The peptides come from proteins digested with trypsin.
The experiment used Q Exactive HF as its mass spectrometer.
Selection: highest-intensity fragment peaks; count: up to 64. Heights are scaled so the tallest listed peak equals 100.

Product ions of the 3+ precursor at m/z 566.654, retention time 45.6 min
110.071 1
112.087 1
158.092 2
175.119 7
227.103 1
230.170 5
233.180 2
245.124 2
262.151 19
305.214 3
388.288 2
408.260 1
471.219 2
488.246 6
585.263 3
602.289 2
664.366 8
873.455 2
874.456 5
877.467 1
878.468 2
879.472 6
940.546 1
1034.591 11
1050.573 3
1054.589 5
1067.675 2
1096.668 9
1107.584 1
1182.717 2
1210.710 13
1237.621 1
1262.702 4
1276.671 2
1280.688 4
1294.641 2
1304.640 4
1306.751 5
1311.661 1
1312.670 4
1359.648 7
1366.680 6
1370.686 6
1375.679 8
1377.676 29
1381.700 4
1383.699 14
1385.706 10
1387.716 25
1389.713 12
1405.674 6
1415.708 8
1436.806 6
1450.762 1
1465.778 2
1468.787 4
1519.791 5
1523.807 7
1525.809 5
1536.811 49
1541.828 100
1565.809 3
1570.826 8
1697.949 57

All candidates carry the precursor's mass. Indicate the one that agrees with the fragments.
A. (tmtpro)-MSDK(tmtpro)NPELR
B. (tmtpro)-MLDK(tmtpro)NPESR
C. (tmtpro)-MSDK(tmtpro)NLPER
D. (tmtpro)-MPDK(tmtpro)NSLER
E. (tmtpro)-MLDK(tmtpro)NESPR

B. b and y ions matched to peaks: 2 for A, 10 for B, 2 for C, 2 for D and 8 for E.

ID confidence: 99%
Interpreted peaks:
prec: 1697.949
y2: 262.151
b5: 1210.710
y6: 1034.591
b4: 1096.668
b3: 664.366
y1: 175.119
b7: 1436.806
y4: 488.246
y8: 1262.702
tag ion: 305.214
y5-17: 585.263
y4-17: 471.219
y1-17: 158.092
y5: 602.289
a5: 1182.717
y2-17: 245.124
R-17 immonium: 112.087
a1: 408.260